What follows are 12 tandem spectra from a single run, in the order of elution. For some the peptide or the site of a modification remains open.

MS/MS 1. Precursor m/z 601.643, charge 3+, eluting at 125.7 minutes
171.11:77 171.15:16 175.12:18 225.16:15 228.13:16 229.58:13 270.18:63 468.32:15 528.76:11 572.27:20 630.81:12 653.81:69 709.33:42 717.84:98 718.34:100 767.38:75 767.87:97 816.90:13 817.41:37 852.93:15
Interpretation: VAVVQYSGT(fo)GQQRPER, outside chance; or VAVVQYS(fo)GTGQQRPER, outside chance
Positional isomers that this scan does not fully resolve.
Labelled peaks, taking the likeliest candidate: 718.34 is y12 2+ iso1; 717.84 is y12 2+; 171.11 is b2; 767.38 is y13 2+; 653.81 is y11 2+; 270.18 is b3; 709.33 is y12-NH3 2+; 572.27 is y10 2+; 175.12 is y1; 228.13 is internal-VQ; 816.90 is y14 2+; 528.76 is y9 2+

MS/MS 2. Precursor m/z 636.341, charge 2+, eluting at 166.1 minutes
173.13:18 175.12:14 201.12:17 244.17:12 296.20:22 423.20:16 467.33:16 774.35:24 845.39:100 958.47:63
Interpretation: LSIIATD(-h2o)HTYR, outside chance; or LSIIAT(-h2o)DHTYR, outside chance; or LSIIATDHT(-h2o)YR, outside chance
Positional isomers that this scan does not fully resolve.
Labelled peaks, taking the likeliest candidate: 845.39 is y7; 958.47 is y8; 774.35 is y6; 296.20 is b3-H2O; 173.13 is a2; 201.12 is b2; 423.20 is y7 2+; 175.12 is y1

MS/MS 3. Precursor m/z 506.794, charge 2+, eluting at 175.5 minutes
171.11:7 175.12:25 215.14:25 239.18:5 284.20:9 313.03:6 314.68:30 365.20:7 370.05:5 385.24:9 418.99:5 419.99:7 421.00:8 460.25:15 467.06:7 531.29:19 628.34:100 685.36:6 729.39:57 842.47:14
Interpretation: VALTWTPPK, uncertain; or VALPGVDVSR, outside chance
The evidence is split between these peptides.
Labelled peaks, taking the likeliest candidate: 628.34 is y5; 729.39 is y6; 314.68 is y5 2+; 215.14 is internal-LT; 842.47 is y7; 284.20 is b3; 385.24 is b4; 365.20 is y6 2+; 171.11 is b2

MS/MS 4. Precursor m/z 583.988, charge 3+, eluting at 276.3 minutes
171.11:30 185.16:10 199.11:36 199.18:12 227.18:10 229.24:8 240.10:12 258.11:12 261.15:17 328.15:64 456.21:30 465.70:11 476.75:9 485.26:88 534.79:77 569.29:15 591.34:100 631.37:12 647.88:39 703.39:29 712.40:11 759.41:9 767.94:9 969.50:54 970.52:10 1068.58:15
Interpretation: (fo)-GLEQLLVGGSHLKENK, probable
Labelled peaks: 591.34 is y11 2+; 485.26 is y9 2+; 534.79 is y10 2+; 328.15 is b3; 969.50 is y9; 647.88 is y12 2+; 199.11 is b2; 171.11 is a2; 456.21 is b4; 703.39 is y13-NH3 2+; 261.15 is y2; 569.29 is b5; 1068.58 is y10; 258.11 is internal-EQ; 240.10 is internal-EQ-H2O; 631.37 is y5; 199.18 is internal-LL-CO; 227.18 is internal-LL; 476.75 is y9-NH3 2+

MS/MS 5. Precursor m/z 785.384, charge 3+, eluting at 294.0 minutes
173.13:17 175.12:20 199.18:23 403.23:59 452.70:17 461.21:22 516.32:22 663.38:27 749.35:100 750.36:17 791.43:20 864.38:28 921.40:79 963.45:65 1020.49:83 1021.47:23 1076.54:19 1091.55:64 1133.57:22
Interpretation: no confident match

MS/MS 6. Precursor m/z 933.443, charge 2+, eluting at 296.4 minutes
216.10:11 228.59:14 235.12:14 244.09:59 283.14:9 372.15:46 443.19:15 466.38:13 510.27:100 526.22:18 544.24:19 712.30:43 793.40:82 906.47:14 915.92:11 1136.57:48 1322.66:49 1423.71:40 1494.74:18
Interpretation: (fo)-SGAQATWTELPWPHEK, probable
Labelled peaks: 510.27 is y4; 793.40 is y6; 244.09 is b3; 1136.57 is y9; 372.15 is b4; 712.30 is b7-H2O; 544.24 is b6; 526.22 is b6-H2O; 1494.74 is y12; 443.19 is b5; 235.12 is internal-PH; 906.47 is y7; 216.10 is a3

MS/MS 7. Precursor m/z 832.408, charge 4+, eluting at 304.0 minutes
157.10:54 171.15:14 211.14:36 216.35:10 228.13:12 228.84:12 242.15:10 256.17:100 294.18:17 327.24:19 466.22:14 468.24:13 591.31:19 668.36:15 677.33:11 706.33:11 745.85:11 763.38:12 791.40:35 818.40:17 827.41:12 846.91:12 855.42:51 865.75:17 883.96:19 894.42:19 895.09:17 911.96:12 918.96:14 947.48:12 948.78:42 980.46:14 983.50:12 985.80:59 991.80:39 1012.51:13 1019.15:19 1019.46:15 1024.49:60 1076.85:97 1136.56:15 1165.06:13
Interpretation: VGVVQYSHEGTFEAIQLDD(cam)ERIDSLSSFK, outside chance
Labelled peaks: 256.17 is b3; 1024.49 is y26 3+; 157.10 is b2; 855.42 is y14 2+; 948.78 is y24 3+; 791.40 is y13 2+; 894.42 is y23 3+; 591.31 is y10 2+; 294.18 is y2; 668.36 is y6; 468.24 is y4; 911.96 is y15 2+; 228.13 is internal-VQ; 846.91 is y14-NH3 2+; 947.48 is y16 2+; 677.33 is y11 2+; 242.15 is internal-IQ

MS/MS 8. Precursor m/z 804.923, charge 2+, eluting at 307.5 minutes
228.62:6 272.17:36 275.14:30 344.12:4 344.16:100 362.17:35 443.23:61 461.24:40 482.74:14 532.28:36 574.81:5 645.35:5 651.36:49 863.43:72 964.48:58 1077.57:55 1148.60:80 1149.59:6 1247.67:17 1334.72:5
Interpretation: (fo)-VFSVAITPDHLEPR, probable
Labelled peaks: 344.16 is b3-H2O; 1148.60 is y10; 863.43 is y7; 443.23 is b4-H2O; 964.48 is y8; 1077.57 is y9; 651.36 is y5; 461.24 is b4; 532.28 is b5; 272.17 is y2; 362.17 is b3; 275.14 is b2; 1247.67 is y11; 482.74 is y8 2+; 574.81 is y10 2+; 1334.72 is y12; 645.35 is b6

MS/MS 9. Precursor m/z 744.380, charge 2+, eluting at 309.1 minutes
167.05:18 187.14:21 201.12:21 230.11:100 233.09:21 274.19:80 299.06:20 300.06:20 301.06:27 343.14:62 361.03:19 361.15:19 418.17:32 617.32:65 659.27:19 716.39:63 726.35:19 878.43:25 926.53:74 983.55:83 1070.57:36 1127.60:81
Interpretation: (fo)-FGQGSGPIVLDDVR, probable
Labelled peaks: 983.55 is y9; 1127.60 is y11; 274.19 is y2; 926.53 is y8; 617.32 is y5; 716.39 is y6; 343.14 is b3-H2O; 1070.57 is y10; 418.17 is b4; 233.09 is b2; 361.15 is b3; 659.27 is b7

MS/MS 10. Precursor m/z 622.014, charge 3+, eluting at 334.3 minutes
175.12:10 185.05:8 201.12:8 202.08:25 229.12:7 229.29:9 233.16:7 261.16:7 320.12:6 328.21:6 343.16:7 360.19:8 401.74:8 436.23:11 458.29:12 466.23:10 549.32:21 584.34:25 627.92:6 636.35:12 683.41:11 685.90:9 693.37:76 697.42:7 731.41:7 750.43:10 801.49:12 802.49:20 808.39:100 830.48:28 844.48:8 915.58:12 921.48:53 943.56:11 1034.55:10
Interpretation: (fo)-KKADIVFLLDGSINFR, uncertain; or KK(fo)ADIVFLLDGSINFR, outside chance; or K(fo)KADIVFLLDGSINFR, outside chance
Positional isomers that this scan does not fully resolve.
Labelled peaks, taking the likeliest candidate: 808.39 is y7; 693.37 is y6; 921.48 is y8; 830.48 is b7; 584.34 is b5; 549.32 is y4; 636.35 is y5; 436.23 is y3; 683.41 is b6; 943.56 is b8; 175.12 is y1; 1034.55 is y9; 201.12 is internal-SI; 233.16 is internal-FL-CO; 261.16 is internal-FL; 229.12 is internal-DI

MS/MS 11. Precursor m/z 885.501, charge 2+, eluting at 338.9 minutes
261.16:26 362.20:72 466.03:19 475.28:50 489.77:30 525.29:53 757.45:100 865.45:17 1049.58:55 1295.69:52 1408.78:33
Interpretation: (fo)-LDQRVPQIAFVITGGK, outside chance
Labelled peaks: 757.45 is y14 2+; 362.20 is y4; 1049.58 is b9; 525.29 is b9 2+; 1295.69 is b11; 475.28 is y5; 1408.78 is b12; 489.77 is b8 2+; 261.16 is y3; 865.45 is b7

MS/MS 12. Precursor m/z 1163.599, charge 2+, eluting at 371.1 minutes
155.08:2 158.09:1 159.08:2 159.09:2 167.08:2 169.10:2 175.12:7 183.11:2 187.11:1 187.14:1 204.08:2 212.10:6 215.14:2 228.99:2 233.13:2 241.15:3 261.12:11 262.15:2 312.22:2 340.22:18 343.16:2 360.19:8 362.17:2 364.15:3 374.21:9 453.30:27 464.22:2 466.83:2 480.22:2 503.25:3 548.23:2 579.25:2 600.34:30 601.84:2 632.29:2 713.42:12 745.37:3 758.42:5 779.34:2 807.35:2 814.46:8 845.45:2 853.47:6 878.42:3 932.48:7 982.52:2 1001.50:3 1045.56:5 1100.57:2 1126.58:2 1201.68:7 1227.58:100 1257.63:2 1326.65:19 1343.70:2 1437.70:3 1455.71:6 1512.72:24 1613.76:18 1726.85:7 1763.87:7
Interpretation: (fo)-IVVLM(ox)LTGEVPEQQLEEAQR, probable
Labelled peaks: 1227.58 is y10; 600.34 is b5; 453.30 is b4; 1512.72 is y13; 1326.65 is y11; 1613.76 is y14; 340.22 is b3; 713.42 is b6; 261.12 is internal-LM(ox); 374.21 is y3; 814.46 is b7; 360.19 is internal-VLM(ox); 1726.85 is y15; 175.12 is y1; 853.47 is b8-H2O; 1455.71 is y12; 745.37 is y6; 503.25 is y4; 241.15 is b2; 1001.50 is y8; 982.52 is b9-H2O; 215.14 is internal-LT; 632.29 is y5; 362.17 is internal-M(ox)LT; 312.22 is a3; 158.09 is y1-NH3; 187.14 is internal-LT-CO

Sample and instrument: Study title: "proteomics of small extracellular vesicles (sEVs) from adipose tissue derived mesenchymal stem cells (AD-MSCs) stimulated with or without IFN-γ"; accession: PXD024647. Source species: Homo sapiens. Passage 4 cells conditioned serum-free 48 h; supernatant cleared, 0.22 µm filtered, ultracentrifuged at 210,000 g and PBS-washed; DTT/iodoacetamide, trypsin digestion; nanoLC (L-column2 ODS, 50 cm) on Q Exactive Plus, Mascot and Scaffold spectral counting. The sample: strain: adipose tissue-derived mesenchymal stem cells (passage 4); material: small extracellular vesicles from culture supernatant; treatment: interferon gamma pre-conditioning; medium: serum-free advanced DMEM with GlutaMAX; time: 48 h conditioning; extract: ultracentrifugation-enriched small extracellular vesicles, tryptic digest. The digestion used trypsin.